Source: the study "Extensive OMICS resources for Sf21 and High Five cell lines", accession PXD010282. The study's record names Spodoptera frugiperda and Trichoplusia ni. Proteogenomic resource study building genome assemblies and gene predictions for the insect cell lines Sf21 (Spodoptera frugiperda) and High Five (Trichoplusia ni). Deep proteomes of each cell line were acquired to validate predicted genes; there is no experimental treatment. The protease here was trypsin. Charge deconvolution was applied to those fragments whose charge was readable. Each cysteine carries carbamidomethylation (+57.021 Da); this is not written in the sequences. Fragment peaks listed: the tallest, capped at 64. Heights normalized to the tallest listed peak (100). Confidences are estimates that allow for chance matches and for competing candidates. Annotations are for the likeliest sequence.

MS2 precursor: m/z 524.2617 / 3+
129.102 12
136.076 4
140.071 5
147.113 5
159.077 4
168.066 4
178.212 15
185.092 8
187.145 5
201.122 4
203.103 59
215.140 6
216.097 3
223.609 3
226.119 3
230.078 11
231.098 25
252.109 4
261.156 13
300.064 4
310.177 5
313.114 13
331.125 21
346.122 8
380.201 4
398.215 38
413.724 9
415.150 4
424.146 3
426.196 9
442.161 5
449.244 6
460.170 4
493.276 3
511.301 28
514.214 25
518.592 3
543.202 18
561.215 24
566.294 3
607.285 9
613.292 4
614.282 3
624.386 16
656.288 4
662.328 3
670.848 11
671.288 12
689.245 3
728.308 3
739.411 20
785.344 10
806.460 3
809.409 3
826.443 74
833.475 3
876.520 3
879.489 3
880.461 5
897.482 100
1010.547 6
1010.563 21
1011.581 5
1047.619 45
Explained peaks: 147.113 = y1 +K, 261.156 = y2 +N, 398.215 = y3 +H, 511.301 = y4 +I, 624.386 = y5 +I, 739.411 = y6 +D, 826.443 = y7 +S, 413.724 = y7^2, 897.482 = y8 +A, 449.244 = y8^2, 1010.563 = y9 +L, 670.848 = y12^2 +DNT, 231.098 = b2 +TE, 346.122 = b3 +D, 460.170 = b4 +N, 561.215 = b5 +T, 129.102 = y1-18, 809.409 = y7-17, 880.461 = y8-17, 662.328 = y12-17^2, 442.161 = b4-18, 543.202 = b5-18, 656.288 = b6-18, 728.308 = b7-17, 203.103 = a2, 518.592 = precursor-17^3, 159.077 = internal-AS, 187.145 = internal-TL-28, 215.140 = internal-TL, 216.097 = internal-NT, 230.078 = internal-DN, 252.109 = internal-HN, 313.114 = internal-DNT-18, 331.125 = internal-DNT
Best candidate: TEDNTLASDIIHNK
Confidence: very strong, 99%
Calculated mass: 1569.7635 Da | Explained intensity: 73% | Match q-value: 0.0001 | Protein: valine--tRNA ligase (LOC113505078, A0A7E5WSX0) | Organism: Trichoplusia ni | Measured neutral mass: 1569.763 Da